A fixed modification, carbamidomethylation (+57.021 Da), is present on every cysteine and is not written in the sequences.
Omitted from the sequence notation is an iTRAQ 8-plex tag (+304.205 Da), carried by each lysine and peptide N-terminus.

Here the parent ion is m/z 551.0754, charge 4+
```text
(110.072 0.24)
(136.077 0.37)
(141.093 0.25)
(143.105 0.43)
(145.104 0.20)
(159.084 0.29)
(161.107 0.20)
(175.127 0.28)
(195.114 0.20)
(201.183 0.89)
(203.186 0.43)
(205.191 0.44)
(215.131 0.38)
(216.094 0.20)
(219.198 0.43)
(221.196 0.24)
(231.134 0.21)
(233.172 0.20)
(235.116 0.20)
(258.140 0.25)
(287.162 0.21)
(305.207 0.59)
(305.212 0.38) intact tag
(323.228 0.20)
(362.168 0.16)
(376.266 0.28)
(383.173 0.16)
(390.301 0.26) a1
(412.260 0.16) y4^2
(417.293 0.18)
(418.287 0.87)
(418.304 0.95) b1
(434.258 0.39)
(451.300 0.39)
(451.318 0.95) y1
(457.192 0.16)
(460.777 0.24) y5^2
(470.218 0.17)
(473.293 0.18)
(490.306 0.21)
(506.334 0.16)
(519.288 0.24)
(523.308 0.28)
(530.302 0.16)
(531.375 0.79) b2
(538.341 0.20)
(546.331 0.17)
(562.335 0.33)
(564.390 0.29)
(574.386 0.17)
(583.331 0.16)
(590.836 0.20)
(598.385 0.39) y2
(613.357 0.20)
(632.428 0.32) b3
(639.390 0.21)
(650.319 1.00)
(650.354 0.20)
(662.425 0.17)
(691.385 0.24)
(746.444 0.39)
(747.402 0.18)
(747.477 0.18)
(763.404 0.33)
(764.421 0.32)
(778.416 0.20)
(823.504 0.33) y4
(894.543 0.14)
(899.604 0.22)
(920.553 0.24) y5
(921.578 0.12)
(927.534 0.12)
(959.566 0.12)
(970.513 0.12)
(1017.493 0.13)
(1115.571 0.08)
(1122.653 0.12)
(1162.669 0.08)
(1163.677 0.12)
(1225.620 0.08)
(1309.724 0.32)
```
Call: ILTNFTGVMPPQFK
Confidence in the match: probable
Modifications: only the fixed ones
Formula: C89[13C]14H165N23[15N]2O25S
Theoretical neutral mass: 2200.2540 Da
Backbone bonds with an ion: 7 of 13
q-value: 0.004
Taxon: Felis catus
Order not fixed by the main ion series: N4-M9, P11-Q12

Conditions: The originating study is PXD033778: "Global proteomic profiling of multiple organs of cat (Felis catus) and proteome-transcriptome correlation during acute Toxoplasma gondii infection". The sample was sourced from Felis catus. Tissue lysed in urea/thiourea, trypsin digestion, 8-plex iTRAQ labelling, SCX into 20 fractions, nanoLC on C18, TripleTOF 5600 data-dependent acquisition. Experimental condition: time: 7 days post-infection. The protein sample was treated with trypsin for digestion. Instrument used: TripleTOF 5600.